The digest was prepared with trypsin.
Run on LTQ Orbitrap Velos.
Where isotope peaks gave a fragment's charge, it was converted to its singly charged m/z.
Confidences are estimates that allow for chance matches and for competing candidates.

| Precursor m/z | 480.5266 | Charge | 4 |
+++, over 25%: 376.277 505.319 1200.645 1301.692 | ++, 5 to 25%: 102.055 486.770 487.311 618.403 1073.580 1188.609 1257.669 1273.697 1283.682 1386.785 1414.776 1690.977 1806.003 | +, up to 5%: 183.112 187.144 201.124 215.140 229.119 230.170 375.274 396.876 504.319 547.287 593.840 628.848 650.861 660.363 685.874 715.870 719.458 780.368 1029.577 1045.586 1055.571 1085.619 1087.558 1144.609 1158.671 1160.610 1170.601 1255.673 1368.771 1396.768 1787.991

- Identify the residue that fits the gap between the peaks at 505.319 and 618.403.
  Spacing 113.084 -> leucine or isoleucine (L/I), residue mass 113.084.

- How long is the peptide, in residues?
  12 residues in total.

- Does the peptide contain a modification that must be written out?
  Yes, the peptide is modified: a TMT 6/10/11-plex tag on K7 and a TMT 6/10/11-plex tag on K12.

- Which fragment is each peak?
  y1 at 376.277; y2 at 505.319; y3 at 618.403; y4 at 719.458; y10 at 1690.977; y11 at 1806.003; b2 at 229.119; b7 at 1085.619; b8 at 1200.645; b9 at 1301.692; b10 at 1414.776; y2-H2O at 487.311; y11-H2O at 1787.991; b9-H2O at 1283.682; b10-H2O at 1396.768; a2 at 201.124; a9 at 1273.697; a10 at 1386.785; internal TI-CO at 187.144; internal TI at 215.140; imm(E) at 102.055; tag ion at 230.170

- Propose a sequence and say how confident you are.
  LDLRDDK[TMT6plex]DTIEK[TMT6plex]
Confidence: 99%

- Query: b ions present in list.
  b2, b7, b8, b9 and b10.

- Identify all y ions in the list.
  y1, y2, y3, y4, y10 and y11.

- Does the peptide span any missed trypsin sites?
  2, namely after R4 and K7.